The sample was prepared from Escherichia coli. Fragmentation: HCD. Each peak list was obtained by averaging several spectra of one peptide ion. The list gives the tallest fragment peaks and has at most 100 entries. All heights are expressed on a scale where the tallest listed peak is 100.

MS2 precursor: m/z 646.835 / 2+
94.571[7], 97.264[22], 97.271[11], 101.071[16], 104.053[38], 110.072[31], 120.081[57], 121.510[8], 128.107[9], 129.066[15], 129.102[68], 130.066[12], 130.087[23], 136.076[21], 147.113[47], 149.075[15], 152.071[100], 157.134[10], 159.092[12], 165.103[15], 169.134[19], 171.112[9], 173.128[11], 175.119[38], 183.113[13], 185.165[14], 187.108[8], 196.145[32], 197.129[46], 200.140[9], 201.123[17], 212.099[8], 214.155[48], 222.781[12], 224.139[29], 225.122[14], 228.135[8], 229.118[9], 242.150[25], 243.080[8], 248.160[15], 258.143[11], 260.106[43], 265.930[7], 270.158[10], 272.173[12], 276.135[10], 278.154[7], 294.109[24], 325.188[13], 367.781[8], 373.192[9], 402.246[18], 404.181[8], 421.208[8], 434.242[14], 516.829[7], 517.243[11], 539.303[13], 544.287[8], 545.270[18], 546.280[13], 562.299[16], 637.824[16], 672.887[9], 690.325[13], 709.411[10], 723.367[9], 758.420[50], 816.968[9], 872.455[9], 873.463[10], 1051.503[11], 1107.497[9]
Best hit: QLY(ox)NPVQWTK
Conf.: 0.99
Chemical formula: C60H89N15O17
Matched intensity: 37%
Bond coverage: 7 of 9
Residues the ladder does not order: Q1-L2, P5-V6
Fragment ions: a1 at 101.071, y1-H2O at 129.102, y1-NH3 at 130.087, immonium Y at 136.076, y1 at 147.113, immonium W at 159.092, a2 at 214.155, b2-H2O at 224.139, b2-NH3 at 225.122, b2 at 242.150, y2 at 248.160, internal-PVQ at 325.188, b3-NH3 at 404.181, b3 at 421.208, y3 at 434.242, b4-H2O at 517.243, y4-H2O at 544.287, y4-NH3 at 545.270, y4-NH3 13C at 546.280, y4 at 562.299, precursor-H2O++ at 637.824, y6 at 758.420, y7 at 872.455